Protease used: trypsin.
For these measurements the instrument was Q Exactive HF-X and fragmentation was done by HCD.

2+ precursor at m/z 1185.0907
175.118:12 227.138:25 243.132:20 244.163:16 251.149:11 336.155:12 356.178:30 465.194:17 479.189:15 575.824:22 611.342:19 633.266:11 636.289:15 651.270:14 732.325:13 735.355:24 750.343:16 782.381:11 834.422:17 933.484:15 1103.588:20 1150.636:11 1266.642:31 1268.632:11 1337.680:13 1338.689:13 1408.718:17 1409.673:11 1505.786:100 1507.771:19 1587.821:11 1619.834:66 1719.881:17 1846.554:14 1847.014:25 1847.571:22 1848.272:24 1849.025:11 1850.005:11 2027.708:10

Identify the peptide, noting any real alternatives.
TAYEWVNPAAYGLVVVTSSEGR, probability 99%

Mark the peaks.
ion	m/z
y1	175.118
b3	336.155
b4	465.194
YEW internal	479.189
b5-H2O	633.266
y6	636.289
b5	651.270
b6-H2O	732.325
y7	735.355
b6	750.343
y8	834.422
y9	933.484
y11	1103.588
y12	1266.642
y13	1337.680
y13 iso1	1338.689
y14	1408.718
y15	1505.786
y16	1619.834

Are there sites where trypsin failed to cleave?
No.

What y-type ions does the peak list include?
y1, y6, y7, y8, y9, y11, y12, y13, y14, y15 and y16.

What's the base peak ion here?
That's y15 at m/z 1505.786, in other words the last 15 residues (PAAYGLVVVTSSEGR), charge 1+.

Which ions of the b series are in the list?
b3, b4, b5 and b6.